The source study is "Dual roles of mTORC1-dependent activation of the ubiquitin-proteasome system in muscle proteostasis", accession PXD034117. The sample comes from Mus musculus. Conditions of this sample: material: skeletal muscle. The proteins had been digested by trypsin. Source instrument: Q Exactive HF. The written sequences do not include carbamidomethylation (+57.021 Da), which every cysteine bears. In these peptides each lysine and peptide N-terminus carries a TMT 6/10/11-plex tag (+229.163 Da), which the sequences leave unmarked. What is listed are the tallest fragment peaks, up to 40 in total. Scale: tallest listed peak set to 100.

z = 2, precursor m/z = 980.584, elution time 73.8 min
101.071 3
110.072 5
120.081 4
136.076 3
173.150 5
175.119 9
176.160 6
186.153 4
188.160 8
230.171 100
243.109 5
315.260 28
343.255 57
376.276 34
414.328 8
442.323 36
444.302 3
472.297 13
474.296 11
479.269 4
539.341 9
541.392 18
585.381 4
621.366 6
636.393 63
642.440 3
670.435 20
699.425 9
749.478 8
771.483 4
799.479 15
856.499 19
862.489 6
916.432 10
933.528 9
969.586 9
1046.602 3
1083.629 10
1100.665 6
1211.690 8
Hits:
1. LVVEEGLNQLPYK - very high
Mods: only the fixed ones | Theoretical neutral mass: 1959.1447 Da | Share of listed intensity explained: 79% | Protein match: Uracil phosphoribosyltransferase homolog (Uprt, B1AVZ0) | Protein's organism: Mus musculus | Observed mass: 1959.153 Da
Fragment assignments: 101.071: immonium Q; 136.076: immonium Y; 230.171: cleaved tag; 243.109: int. NQ; 315.260: a1; 343.255: b1; 376.276: y1; 414.328: a2; 442.323: b2; 539.341: y2; 541.392: b3; 636.393: y3; 642.440: a4; 670.435: b4; 749.478: y4; 771.483: a5; 799.479: b5; 856.499: b6; 969.586: b7; 1083.629: b8; 1211.690: b9